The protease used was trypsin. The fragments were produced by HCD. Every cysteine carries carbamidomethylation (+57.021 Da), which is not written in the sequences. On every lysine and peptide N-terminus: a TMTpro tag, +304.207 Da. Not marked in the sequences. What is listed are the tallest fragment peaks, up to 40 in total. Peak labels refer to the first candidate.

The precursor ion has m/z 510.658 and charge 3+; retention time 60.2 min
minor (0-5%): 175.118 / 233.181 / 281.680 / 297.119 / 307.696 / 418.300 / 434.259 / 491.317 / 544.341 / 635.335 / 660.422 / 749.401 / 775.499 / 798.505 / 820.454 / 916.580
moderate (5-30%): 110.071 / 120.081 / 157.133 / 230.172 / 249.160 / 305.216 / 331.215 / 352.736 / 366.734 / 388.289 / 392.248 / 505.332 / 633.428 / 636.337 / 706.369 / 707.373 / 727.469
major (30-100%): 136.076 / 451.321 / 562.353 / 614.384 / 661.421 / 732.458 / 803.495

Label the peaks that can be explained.
451.321 is y1 +K; 614.384 is y2 +Y; 307.696 is y2^2; 727.469 is y3 +L; 798.505 is y4 +A; 392.248 is b1 +S; 505.332 is b2 +L; 562.353 is b3 +G; 661.421 is b4 +V; 732.458 is b5 +A; 803.495 is b6 +A; 916.580 is b7 +L; 544.341 is b3-18; 633.428 is a4; 775.499 is a6; 136.076 is Y immonium; 305.216 is intact tag

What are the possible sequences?
SLGVAALYK
Confidence in the match: 99%

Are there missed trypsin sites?
Zero missed sites.

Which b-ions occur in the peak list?
b1, b2, b3, b4, b5, b6 and b7.

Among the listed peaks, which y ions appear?
y1, y2, y3 and y4.

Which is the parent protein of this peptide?
Cytochrome c oxidase subunit 6C (COX6C, P09669), residues 30 to 38.